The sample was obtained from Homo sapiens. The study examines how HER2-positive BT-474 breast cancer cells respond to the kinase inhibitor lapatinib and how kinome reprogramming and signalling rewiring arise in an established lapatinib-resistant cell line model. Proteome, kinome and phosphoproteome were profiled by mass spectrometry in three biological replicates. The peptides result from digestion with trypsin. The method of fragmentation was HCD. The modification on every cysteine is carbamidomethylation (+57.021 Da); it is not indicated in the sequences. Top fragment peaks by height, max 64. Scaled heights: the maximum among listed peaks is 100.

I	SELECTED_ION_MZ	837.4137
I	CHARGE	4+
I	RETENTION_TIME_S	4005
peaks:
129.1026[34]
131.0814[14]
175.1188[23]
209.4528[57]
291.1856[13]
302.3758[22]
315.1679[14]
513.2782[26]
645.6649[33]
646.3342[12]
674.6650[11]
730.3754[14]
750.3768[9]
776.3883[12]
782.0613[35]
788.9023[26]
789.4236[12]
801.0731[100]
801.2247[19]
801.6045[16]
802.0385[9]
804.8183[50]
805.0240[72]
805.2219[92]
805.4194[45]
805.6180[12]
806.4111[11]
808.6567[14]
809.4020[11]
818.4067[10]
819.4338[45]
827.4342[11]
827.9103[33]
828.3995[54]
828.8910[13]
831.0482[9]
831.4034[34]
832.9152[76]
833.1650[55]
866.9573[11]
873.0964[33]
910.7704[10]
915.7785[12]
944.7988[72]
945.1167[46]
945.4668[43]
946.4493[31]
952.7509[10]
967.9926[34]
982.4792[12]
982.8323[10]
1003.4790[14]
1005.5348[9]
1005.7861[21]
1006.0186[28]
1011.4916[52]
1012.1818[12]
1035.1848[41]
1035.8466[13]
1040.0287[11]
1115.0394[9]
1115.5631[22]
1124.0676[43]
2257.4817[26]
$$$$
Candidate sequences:
* DKASLSQTDGPPAGSPGQDSDLRQELDRLHR (firm, 99%)
Calculated monoisotopic mass: 3345.6298 Da
Share of listed intensity explained: 45%
Cleavages seen: 16 of 30
Source protein: Serine/threonine-protein kinase MRCK gamma (CDC42BPG, Q6DT37)
Protein's organism: Homo sapiens
Measured neutral mass: 3345.626 Da
Assigned peaks: y1 at 175.12, y4^2 at 291.19, b3 at 315.17, y12^3 at 513.28, y16^3 at 645.66, y17^3 at 674.67, b7 at 730.38, y21^3 at 782.06, y22^3 at 801.07, y30^4 at 808.66, y13-NH3^2 at 818.41, p-H2O^4 at 832.92, p-NH3^4 at 833.17, y24^3 at 873.10, y25^3 at 915.78, y26^3 at 944.80, b9 at 946.45, y16^2 at 967.99, y27^3 at 982.48, b10 at 1003.48, y17^2 at 1011.49, y29^3 at 1035.18, y18^2 at 1040.03, y20-H2O^2 at 1115.04, y20-NH3^2 at 1115.56, y20^2 at 1124.07